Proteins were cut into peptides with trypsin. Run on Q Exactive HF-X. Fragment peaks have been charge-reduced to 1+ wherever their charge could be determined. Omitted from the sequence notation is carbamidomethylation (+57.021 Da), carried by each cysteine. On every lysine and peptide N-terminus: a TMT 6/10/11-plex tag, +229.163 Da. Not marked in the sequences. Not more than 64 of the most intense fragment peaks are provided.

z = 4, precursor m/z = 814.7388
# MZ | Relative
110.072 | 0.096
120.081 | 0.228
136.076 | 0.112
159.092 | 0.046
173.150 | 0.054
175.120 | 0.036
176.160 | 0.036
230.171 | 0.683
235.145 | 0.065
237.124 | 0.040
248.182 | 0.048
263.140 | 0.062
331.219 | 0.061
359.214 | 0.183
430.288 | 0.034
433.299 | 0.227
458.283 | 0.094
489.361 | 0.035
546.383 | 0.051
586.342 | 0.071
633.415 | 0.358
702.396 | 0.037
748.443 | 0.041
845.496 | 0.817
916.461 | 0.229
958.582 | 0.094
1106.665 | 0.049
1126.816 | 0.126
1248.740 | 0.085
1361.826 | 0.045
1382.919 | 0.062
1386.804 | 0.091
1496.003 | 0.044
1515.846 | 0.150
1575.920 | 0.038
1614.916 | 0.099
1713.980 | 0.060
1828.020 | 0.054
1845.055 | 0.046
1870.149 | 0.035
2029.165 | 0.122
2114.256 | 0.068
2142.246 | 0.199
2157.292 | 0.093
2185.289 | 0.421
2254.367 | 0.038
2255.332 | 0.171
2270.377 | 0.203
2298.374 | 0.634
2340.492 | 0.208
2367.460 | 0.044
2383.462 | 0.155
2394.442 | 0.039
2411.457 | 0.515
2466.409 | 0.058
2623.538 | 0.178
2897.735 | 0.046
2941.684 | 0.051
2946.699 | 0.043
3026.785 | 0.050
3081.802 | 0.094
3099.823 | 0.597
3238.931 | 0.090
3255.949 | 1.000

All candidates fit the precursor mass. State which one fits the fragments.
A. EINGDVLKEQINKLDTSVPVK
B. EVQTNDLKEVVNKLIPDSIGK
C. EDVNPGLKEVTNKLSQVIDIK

B: EVQTNDLKEVVNKLIPDSIGK.

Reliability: near certain
Annotated peaks:
ion	m/z
precursor	3255.949
y6	845.496
intact tag	230.171
b14	2298.374
b15	2411.457
b13	2185.289
y4	633.415
b6	916.461
y2	433.299
y15	2340.492
a14	2270.377
b1	359.214
b17	2623.538
a15	2383.462
b9	1515.846
b10	1614.916
y7	958.582
b2	458.283
a13	2157.292
b8	1386.804
b3	586.342
a1	331.219
b11	1713.980
b12	1828.020
y3	546.383
y20	2897.735
y5	748.443
b15-NH3	2394.442
y13	1870.149
a2	430.288